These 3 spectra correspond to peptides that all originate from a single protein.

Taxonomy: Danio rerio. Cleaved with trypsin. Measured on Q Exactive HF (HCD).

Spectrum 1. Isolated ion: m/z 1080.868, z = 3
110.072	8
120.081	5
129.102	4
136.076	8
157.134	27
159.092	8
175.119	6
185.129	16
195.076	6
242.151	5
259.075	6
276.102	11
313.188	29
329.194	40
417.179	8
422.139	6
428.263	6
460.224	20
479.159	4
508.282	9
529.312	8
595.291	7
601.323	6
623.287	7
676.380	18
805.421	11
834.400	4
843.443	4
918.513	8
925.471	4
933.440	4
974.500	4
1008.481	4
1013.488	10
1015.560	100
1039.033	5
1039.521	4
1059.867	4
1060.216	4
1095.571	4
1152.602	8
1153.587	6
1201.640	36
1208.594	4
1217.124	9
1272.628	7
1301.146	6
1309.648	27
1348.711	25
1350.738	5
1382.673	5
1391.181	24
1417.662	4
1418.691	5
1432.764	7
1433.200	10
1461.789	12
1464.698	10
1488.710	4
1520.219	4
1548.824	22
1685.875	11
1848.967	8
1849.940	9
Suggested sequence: AIQM(+15.99)YGQENLEVYHSLFWPLEFTVPGR
Estimated probability: 99%
Annotated peaks: y1 (175.119) | y3 (329.194) | y4 (428.263) | y5 (529.312) | y6 (676.380) | y7 (805.421) | y8 (918.513) | y9 (1015.560) | y9++ (508.282) | y10 (1201.640) | y10++ (601.323) | y11 (1348.711) | y12 (1461.789) | y13 (1548.824) | y14 (1685.875) | y14++ (843.443) | y15 (1848.967) | y16++ (974.500) | y17++ (1039.033) | y18++ (1095.571) | y19++ (1152.602) | y20++ (1217.124) | y22++ (1309.648) | y23++ (1391.181) | y24++ (1464.698) | b2 (185.129) | b3 (313.188) | b4 (460.224) | b5 (623.287) | y20-NH3++ (1208.594) | y21-NH3++ (1272.628) | y22-NH3++ (1301.146) | y23-NH3++ (1382.673) | y25-NH3++ (1520.219) | a2 (157.134) | a5 (595.291) | int. IQ (242.151) | int. QM(+15.99) (276.102) | immonium H (110.072) | immonium F (120.081) | immonium Y (136.076) | immonium W (159.092)

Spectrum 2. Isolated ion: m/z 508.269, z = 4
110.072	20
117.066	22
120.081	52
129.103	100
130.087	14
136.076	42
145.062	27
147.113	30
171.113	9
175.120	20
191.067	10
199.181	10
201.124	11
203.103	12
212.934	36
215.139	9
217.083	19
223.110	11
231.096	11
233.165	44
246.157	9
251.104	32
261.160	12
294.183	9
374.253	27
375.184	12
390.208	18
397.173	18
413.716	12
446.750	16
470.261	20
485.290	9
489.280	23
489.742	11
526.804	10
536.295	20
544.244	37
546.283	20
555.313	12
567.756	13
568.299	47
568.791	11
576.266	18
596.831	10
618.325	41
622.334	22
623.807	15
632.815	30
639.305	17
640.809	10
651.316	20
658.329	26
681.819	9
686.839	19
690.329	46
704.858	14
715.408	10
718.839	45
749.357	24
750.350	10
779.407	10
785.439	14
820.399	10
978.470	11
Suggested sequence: KLM(+15.99)HQTALLGTAMEDARK
Estimated probability: 99%
Annotated peaks: y1 (147.113) | y3 (374.253) | y4 (489.280) | y5 (618.325) | y6 (749.357) | y6++ (375.184) | y7 (820.399) | y9 (978.470) | y9++ (489.742) | y10++ (546.283) | b7++ (413.716) | b8++ (470.261) | b9++ (526.804) | b10++ (555.313) | y1-H2O (129.103) | y1-NH3 (130.087) | b11-H2O++ (596.831) | immonium H (110.072)

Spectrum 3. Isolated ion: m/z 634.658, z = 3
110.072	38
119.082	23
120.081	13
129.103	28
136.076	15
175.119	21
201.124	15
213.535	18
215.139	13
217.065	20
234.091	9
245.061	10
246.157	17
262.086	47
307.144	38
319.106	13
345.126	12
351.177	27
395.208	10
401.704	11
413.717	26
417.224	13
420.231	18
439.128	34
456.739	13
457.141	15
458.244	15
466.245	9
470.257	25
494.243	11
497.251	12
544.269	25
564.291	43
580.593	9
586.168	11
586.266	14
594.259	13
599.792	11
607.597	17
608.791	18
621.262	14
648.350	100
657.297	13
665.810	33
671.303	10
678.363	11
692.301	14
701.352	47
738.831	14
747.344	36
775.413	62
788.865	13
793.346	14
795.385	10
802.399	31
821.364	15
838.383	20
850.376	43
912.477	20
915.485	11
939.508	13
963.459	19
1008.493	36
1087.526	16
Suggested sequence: KLM(+15.99)HQTALLGTAMEDAR
Estimated probability: 99%
Annotated peaks: y1 (175.119) | y2 (246.157) | y5 (621.262) | y6 (692.301) | y7 (793.346) | y8 (850.376) | y9 (963.459) | b7++ (413.717) | b8 (939.508) | b8++ (470.257) | immonium H (110.072)
Another precursor seems to contribute: M(+15.99)NM(+15.99)YNEGDLTHFNQR, charge 3, m/z 634.60; its peaks: b2 (262.086) | y3 (417.224) | y4 (564.291) | y5 (701.352) | y6 (802.399) | y7 (915.485) | y9 (1087.526)

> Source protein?
thioredoxin-disulfide reductase (NADPH) (txnrd3, A0A8M1PCD1).

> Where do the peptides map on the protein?
KLMHQTALLGTAMEDAR (171-187), KLMHQTALLGTAMEDARK (171-188), AIQMYGQENLEVYHSLFWPLEFTVPGR (493-519).

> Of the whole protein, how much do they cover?
Coverage: 45 of 602 residues, 7%.